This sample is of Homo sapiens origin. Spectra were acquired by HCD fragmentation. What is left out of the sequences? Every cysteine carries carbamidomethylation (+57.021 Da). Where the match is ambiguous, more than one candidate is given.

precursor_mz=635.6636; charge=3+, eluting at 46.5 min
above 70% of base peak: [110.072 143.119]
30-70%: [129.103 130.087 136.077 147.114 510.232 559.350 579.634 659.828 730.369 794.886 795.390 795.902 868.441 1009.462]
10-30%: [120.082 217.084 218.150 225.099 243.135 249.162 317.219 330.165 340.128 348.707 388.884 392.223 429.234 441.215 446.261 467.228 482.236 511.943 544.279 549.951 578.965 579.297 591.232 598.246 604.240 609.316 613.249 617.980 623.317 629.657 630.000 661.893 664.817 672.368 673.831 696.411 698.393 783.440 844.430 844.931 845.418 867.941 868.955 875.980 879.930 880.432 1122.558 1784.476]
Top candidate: GLSDHIQEELSHLEVAK
Match probability: 99%
Other possibilities: -
Molecular formula: C82H133N23O29 | Monoisotopic mass: 1903.9640 Da | Mass error: +2.6 ppm | Bonds covered: 13 of 16 | From protein: Retrotransposon-derived protein PEG10 (PEG10, Q86TG7) | Location: 209-225 | Species: Homo sapiens
What each peak is:
110.072,immonium H
129.103,y1-H2O
130.087,y1-NH3
143.119,a2
147.114,y1
218.150,y2
225.099,int. SH
243.135,int. EL
317.219,y3
330.165,int. ELS
340.128,int. SDH
348.707,y6^2
392.223,y7^2
429.234,y4-NH3
446.261,y4
467.228,int. ELSH
482.236,a5
510.232,b5
549.951,y14^3
559.350,y5
578.965,y15^3
579.297,y15^3 isotope
579.634,y15^3 2nd isotope
623.317,b6
629.657,precursor-H2O^3
664.817,b12-H2O^2
673.831,b12^2
696.411,y6
730.369,b13^2
783.440,y7
794.886,b14^2
795.390,b14^2 isotope
844.430,b15^2
844.931,b15^2 isotope
867.941,y15^2
868.441,y15^2 isotope
879.930,b16^2
880.432,b8
1009.462,b9
1122.558,b10